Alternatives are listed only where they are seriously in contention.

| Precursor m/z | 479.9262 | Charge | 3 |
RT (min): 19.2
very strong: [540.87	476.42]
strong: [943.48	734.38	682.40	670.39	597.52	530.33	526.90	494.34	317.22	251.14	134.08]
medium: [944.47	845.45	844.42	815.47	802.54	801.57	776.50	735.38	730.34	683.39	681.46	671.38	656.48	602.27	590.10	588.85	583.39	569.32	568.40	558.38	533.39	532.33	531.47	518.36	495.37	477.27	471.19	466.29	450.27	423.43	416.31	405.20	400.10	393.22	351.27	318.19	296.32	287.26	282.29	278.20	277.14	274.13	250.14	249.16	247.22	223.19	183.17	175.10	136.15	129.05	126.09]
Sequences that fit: {"HIAATPIGM(ox)NVAAR": "high"}
PTMs: oxidation on M9 | Elemental formula: C61H104N20O18S | Calculated mass: 1436.7558 Da | Precursor error: +0.7 ppm | Share of listed intensity explained: 24% | Backbone bonds with an ion: 9 of 13 | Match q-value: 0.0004 | Observed mass: 1436.757 Da
Labelled peaks: b2^2 = 126.09 | y1 = 175.10 | a2 = 223.19 | b2 = 251.14 | b6^2 = 296.32 | y3 = 317.22 | b4 = 393.22 | y4 = 416.31 | a5 = 466.29 | b5 = 494.34 | b5 13C = 495.37 | y5 = 530.33 | y7 = 734.38 | y7 13C = 735.38

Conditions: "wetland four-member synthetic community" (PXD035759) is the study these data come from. Sample conditions: organism: Ruminiclostridium cellulolyticum + Desulfovibrio vulgaris + Methanospirillum hungatei + Methanosaeta concilii; strain: H10 + Hildenborough + JF-1 + GP6; material: cells (quad-culture cell pellet); medium: modified VM medium with 10 g/L cellulose. The proteins had been digested by trypsin. Instrument used: LTQ Orbitrap Elite. Fragmentation used: HCD. Expect fragment mass errors of up to 0.5 m/z.